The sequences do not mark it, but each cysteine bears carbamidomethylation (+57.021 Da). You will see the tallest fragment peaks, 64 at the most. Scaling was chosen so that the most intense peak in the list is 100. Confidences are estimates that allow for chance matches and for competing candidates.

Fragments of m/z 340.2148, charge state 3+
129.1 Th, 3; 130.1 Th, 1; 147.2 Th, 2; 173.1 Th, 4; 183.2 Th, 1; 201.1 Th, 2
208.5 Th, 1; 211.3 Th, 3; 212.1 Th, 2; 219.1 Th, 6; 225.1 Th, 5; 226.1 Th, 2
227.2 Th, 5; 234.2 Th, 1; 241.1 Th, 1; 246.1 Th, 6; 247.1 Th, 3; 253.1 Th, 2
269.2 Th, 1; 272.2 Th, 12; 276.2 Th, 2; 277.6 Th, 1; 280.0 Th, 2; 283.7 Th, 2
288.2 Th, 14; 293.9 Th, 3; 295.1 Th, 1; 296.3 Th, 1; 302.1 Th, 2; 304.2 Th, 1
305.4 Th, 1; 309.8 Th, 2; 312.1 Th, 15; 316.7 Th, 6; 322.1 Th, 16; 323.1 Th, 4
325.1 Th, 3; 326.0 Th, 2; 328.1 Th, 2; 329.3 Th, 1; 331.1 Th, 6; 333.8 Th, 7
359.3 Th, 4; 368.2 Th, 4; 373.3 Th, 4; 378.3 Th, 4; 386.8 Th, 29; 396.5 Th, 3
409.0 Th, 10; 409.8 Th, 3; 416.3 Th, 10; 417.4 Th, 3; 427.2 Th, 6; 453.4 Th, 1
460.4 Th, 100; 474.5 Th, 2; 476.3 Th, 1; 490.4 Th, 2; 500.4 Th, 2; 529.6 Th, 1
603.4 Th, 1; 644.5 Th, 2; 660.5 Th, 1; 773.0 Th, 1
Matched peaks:
246.1  y2 +VK
359.3  y3 +I
416.3  y4 +G
644.5  y6 +DI
386.8  y7^2 +K
460.4  y8^2 +F
490.4  b4
129.1  y1-H2O
219.1  a2
417.4  y4 iso1
Candidates, best first:
  VFKDIGIVK (0.99)
Mods: none | Chemical formula: C49H83N11O12 | Bonds covered: 7 of 8 | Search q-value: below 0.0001 | From protein: Peroxide-responsive repressor PerR (perR, Q9RQL3) | Observed mass: 1017.623 Da | Stretches of unproven order: V8-K9

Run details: organism=Staphylococcus aureus subsp. aureus str. Newman. The sample: strain: Newman; material: cells; medium: chemically defined medium without methionine; treatment: methionine addition after methionine deprivation; dose: 10 mM methionine; time: 240 min after methionine addition; method: Orbitrap Elite, label-free. The protease here was trypsin. Peptide fragmentation: CID. Low-resolution MS/MS; allow 0.5 m/z on fragment masses.